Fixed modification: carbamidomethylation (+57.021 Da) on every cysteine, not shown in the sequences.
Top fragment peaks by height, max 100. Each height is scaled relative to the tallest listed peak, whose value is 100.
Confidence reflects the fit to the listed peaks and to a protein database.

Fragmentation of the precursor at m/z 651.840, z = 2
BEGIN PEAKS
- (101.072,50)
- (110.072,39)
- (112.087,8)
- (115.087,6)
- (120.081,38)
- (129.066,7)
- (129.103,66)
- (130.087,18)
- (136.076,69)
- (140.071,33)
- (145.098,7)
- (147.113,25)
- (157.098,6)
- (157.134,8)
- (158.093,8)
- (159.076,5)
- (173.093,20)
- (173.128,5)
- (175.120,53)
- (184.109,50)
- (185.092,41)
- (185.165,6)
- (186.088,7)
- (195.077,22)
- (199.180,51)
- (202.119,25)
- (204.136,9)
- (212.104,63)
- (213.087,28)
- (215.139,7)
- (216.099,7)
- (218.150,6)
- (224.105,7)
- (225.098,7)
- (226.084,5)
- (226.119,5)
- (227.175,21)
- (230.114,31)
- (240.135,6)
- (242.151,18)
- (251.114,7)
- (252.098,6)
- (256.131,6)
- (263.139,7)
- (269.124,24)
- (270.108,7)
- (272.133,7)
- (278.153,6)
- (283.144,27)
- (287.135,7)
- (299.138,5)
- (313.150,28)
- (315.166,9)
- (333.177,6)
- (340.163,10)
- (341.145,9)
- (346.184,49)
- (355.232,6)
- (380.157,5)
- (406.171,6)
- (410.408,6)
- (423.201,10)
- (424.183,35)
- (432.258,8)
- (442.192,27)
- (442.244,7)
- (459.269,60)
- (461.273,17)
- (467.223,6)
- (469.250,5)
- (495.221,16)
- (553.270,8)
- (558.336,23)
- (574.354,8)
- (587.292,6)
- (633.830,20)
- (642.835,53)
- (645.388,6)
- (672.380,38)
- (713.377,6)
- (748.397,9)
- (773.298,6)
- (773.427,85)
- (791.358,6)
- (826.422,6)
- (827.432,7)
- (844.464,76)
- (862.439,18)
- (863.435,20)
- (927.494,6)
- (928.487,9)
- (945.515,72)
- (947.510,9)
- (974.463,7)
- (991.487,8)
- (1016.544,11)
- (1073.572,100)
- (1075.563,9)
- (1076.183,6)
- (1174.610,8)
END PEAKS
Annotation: 175.12: y1 +R, 346.18: y3 +GN, 459.27: y4 +L, 558.34: y5 +V, 672.38: y6 +N, 773.43: y7 +T, 844.46: y8 +A, 945.52: y9 +T, 1016.54: y10 +A, 1073.57: y11 +G, 1174.61: y12 +T, 230.11: b2 +QT, 287.14: b3 +G, 158.09: y1-NH3, 272.13: y2-NH3, 442.24: y4-NH3, 827.43: y8-NH3, 927.49: y9-H2O, 928.49: y9-NH3, 212.10: b2-H2O, 213.09: b2-NH3, 269.12: b3-H2O, 270.11: b3-NH3, 340.16: b4-H2O, 341.15: b4-NH3, 442.19: b5-NH3, 101.07: a1, 202.12: a2, 642.84: precursor-H2O 2+, 129.07: int GA, 145.10: int AT-CO, 159.08: int TG, 173.09: int AT, 216.10: int TN, 315.17: int TNV, 112.09: imm. R-NH3
First choice: QTGATATNVLGNR 0.99
PTMs: none | Elemental formula: C52H91N19O20 | Share of listed intensity explained: 52% | Bond coverage: 11 of 12 | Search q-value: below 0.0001 | From protein: Gamma-butyrobetaine dioxygenase (NCU12046, V5IKT0) | Location: 523-535 | Organism: Neurospora crassa | Neutral mass: 1301.665 Da

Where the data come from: Sample: Neurospora crassa. Sample details: strain: FGSC 2489; genotype: wild type; medium: Vogel's salts, pre-grown on 2% sucrose; treatment: cellobiose; dose: 0.5%; time: 2 minute. Enzymatic digestion was performed using trypsin. Acquisition instrument: Q Exactive.